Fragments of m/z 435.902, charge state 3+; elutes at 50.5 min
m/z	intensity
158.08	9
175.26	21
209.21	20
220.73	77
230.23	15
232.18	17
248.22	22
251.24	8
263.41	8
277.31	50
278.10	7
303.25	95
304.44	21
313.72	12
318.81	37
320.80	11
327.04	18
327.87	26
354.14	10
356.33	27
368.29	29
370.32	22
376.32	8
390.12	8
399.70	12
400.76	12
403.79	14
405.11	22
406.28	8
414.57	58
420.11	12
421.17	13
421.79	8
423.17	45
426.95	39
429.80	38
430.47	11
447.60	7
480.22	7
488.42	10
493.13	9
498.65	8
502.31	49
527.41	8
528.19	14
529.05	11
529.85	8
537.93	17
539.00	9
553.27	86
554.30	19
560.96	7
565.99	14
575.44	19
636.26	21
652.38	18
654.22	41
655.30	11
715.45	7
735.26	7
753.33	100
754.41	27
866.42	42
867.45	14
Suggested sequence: (tmt)-C(cam)YTVIHAGR 0.99
PTMs: a TMT 6/10/11-plex tag on the N-terminus and carbamidomethylation on C1; Chemical formula: C54[13C]4H93N16[15N]O15S; Calculated mass: 1304.6862 Da; Explained intensity: 49%; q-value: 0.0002; Organism: Paratrimastix pyriformis; Order not fixed by the main ion series: Y2-T3, G8-R9
Peak labels:
158.08	9	y1-17
175.26	21	?
209.21	20	?
220.73	77	y4^2
230.23	15	?
232.18	17	y2
248.22	22	?
251.24	8	?
263.41	8	?
277.31	50	y5^2
278.10	7	?
303.25	95	y3
304.44	21	?
313.72	12	?
318.81	37	?
320.80	11	?
327.04	18	?
327.87	26	?
354.14	10	?
356.33	27	?
368.29	29	b4-18^2 or y7-18^2
370.32	22	?
376.32	8	?
390.12	8	b1
399.70	12	?
400.76	12	?
403.79	14	?
405.11	22	?
406.28	8	?
414.57	58	?
420.11	12	?
421.17	13	?
421.79	8	?
423.17	45	?
426.95	39	?
429.80	38	parent-18^3
430.47	11	?
447.60	7	?
480.22	7	?
488.42	10	?
493.13	9	?
498.65	8	?
502.31	49	b6^2
527.41	8	?
528.19	14	?
529.05	11	?
529.85	8	?
537.93	17	b7^2
539.00	9	?
553.27	86	y5 or b2
554.30	19	?
560.96	7	?
565.99	14	?
575.44	19	?
636.26	21	b3-18
652.38	18	y6
654.22	41	b3
655.30	11	b3 13C
715.45	7	?
735.26	7	?
753.33	100	b4 or y7
754.41	27	?
866.42	42	b5
867.45	14	b5 13C

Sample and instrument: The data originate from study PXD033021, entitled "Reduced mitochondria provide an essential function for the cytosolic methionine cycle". Sample organism: Paratrimastix pyriformis. Experimental condition: material: cells; tmt channels: differential centrifugation subcellular fractions (LOPIT). Proteolysis was carried out with trypsin. Fragmentation was carried out by CID, with Orbitrap Fusion as the instrument. Fragments were measured at unit resolution, so match them within 0.5 m/z.